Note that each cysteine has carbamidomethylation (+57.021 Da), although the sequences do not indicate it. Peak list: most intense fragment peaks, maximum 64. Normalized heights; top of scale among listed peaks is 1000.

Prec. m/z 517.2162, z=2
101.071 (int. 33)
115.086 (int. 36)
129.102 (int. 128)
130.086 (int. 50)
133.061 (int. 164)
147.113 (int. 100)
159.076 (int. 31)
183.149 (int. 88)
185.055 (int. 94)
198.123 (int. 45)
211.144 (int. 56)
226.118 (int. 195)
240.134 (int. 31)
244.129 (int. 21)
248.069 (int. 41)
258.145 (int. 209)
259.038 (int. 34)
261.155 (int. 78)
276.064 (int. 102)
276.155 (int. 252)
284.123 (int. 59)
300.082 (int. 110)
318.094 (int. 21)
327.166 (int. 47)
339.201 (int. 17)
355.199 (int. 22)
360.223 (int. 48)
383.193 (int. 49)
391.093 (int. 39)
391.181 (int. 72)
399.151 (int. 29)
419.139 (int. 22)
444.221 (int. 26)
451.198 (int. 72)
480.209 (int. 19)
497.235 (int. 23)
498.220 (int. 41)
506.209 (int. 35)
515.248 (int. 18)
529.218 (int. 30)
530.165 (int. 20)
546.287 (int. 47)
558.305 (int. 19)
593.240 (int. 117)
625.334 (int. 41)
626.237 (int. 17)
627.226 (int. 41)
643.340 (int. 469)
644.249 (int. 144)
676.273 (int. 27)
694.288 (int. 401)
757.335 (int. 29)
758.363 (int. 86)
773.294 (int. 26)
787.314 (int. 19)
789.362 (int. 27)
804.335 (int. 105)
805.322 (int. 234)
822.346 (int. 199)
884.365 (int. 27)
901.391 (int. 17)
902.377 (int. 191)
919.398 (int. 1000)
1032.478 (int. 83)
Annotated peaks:
147.113 → y1
261.155 → y2
360.223 → y3
546.287 → y5
643.340 → y6
758.363 → y7
276.064 → b2
391.093 → b3
129.102 → y1-H2O
130.086 → y1-NH3
244.129 → y2-NH3
625.334 → y6-H2O
248.069 → a2
284.123 → internal PGE
383.193 → internal PGEV
399.151 → internal DPGE
497.235 → internal PGEVN
Call: DCDPGEVNK (firm, 99%)
PTMs: only the fixed ones
Error: -0.4 ppm
Matched intensity: 24%
Backbone bonds with an ion: 6 of 8
Residues the ladder does not order: D1-C2, G5-E6

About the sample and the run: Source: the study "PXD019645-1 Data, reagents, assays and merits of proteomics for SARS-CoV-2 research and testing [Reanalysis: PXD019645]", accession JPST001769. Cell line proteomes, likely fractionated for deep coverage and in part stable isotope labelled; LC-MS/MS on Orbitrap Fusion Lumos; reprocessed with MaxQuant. Digest: trypsin. The experiment used Orbitrap Fusion Lumos as its mass spectrometer.